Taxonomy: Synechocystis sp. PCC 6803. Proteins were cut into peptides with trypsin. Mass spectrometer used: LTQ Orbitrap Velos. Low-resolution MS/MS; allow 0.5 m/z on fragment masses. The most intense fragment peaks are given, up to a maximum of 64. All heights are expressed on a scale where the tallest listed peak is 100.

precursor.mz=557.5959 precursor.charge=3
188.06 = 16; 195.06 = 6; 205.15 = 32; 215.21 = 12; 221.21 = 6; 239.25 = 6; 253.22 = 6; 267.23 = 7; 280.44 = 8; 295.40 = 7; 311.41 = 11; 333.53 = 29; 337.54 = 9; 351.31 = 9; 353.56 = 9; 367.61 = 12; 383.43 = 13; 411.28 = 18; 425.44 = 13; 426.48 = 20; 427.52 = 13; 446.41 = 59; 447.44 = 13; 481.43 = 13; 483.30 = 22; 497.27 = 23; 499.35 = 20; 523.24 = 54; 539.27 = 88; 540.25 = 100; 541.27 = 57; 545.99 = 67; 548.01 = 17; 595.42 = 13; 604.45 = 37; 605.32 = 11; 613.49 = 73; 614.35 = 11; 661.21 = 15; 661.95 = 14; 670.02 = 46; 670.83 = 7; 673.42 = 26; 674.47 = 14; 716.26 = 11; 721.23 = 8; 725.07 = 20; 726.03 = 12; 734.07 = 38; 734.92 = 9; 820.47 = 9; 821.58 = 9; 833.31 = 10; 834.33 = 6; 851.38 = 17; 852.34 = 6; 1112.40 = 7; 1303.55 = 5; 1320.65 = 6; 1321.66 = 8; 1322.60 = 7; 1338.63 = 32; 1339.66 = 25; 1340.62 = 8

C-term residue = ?
W, that is, tryptophan.

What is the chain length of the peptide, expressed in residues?
13 residues.

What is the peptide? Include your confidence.
- ETTDM[+15.9949]EQFNLLKW 0.99

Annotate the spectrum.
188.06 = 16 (?); 195.06 = 6 (?); 205.15 = 32 (y(1)); 215.21 = 12 (?); 221.21 = 6 (?); 239.25 = 6 (?); 253.22 = 6 (?); 267.23 = 7 (?); 280.44 = 8 (y(4)^2+); 295.40 = 7 (?); 311.41 = 11 (?); 333.53 = 29 (?); 337.54 = 9 (y(5)^2+); 351.31 = 9 (?); 353.56 = 9 (?); 367.61 = 12 (?); 383.43 = 13 (?); 411.28 = 18 (?); 425.44 = 13 (?); 426.48 = 20 (b(7)^2+); 427.52 = 13 (?); 446.41 = 59 (y(3)); 447.44 = 13 (y(3) M+1); 481.43 = 13 (?); 483.30 = 22 (?); 497.27 = 23 (?); 499.35 = 20 (?); 523.24 = 54 (?); 539.27 = 88 (y(8)^2+); 540.25 = 100 (?); 541.27 = 57 (?); 545.99 = 67 (?); 548.01 = 17 (?); 595.42 = 13 (?); 604.45 = 37 (b(10)-H2O^2+); 605.32 = 11 (?); 613.49 = 73 (b(10)^2+); 614.35 = 11 (?); 661.21 = 15 (?); 661.95 = 14 (?); 670.02 = 46 (b(11)^2+); 670.83 = 7 (?); 673.42 = 26 (y(5)); 674.47 = 14 (y(5) M+1); 716.26 = 11 (?); 721.23 = 8 (y(11)^2+); 725.07 = 20 (b(12)-H2O^2+); 726.03 = 12 (?); 734.07 = 38 (b(12)^2+); 734.92 = 9 (?); 820.47 = 9 (y(6)); 821.58 = 9 (?); 833.31 = 10 (b(7)-H2O); 834.33 = 6 (?); 851.38 = 17 (b(7)); 852.34 = 6 (b(7) M+1); 1112.40 = 7 (b(9)); 1303.55 = 5 (?); 1320.65 = 6 (b(11)-H2O); 1321.66 = 8 (y(10)-H2O or b(11)-NH3); 1322.60 = 7 (?); 1338.63 = 32 (b(11)); 1339.66 = 25 (?); 1340.62 = 8 (?)

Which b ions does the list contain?
b7, b9, b10, b11 and b12.

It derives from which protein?
NAD(P)H-quinone oxidoreductase subunit 4L (ndhE, P26524), residues 91 to 103.